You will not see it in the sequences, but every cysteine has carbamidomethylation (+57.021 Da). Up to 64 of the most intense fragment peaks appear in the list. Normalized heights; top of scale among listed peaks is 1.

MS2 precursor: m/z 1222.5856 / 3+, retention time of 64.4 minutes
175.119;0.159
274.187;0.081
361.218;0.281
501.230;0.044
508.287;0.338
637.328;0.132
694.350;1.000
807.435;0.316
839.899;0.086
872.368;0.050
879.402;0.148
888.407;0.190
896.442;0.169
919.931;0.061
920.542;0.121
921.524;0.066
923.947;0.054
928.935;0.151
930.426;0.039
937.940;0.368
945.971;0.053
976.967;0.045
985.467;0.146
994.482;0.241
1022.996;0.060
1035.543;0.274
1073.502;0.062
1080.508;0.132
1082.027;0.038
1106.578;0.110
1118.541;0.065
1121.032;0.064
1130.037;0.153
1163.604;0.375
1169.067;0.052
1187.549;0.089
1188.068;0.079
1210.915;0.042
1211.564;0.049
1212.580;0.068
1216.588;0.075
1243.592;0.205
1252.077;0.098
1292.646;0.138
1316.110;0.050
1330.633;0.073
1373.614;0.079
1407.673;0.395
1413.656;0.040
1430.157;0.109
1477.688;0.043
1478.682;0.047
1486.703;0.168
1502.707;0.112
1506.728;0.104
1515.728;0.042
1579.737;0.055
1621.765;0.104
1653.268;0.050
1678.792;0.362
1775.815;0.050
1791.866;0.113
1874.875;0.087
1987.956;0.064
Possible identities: {"GINTDSLYHELSTAGSEVIGDVDEGADLLGEFSVR": 0.99}
Formula: C157H245N41O60
Error: -0.8 ppm
Source protein: C-Jun-amino-terminal kinase-interacting protein 3 (MAPK8IP3, Q9UPT6)
Location: 376-410
Organism: Homo sapiens
Neutral mass: 3664.735 Da
Assignments:
mz,ion
175.119,y1
274.187,y2
361.218,y3
501.230,b5
508.287,y4
637.328,y5
694.350,y6
807.435,y7
839.899,y16^2+
879.402,b17-H2O^2+
888.407,b17^2+
896.442,y17^2+
928.935,b18-H2O^2+
937.940,b18^2+
945.971,y18^2+
994.482,b19^2+
1022.996,b20^2+
1035.543,y9
1080.508,b21^2+
1106.578,y10
1121.032,b22-H2O^2+
1130.037,b22^2+
1163.604,y11
1187.549,b23^2+
1216.588,precursor-H2O^3+
1243.592,b11
1252.077,b24^2+
1292.646,y12
1316.110,b26^2+
1330.633,b12
1373.614,b27^2+
1407.673,y13
1413.656,b13-H2O
1430.157,b28^2+
1477.688,b29-H2O^2+
1486.703,b29^2+
1502.707,b14
1506.728,y14
1579.737,b31^2+
1621.765,y15
1653.268,b32^2+
1678.792,y16
1775.815,b17
1791.866,y17
1874.875,b18
1987.956,b19

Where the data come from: Origin (species): Homo sapiens. These are HCD spectra.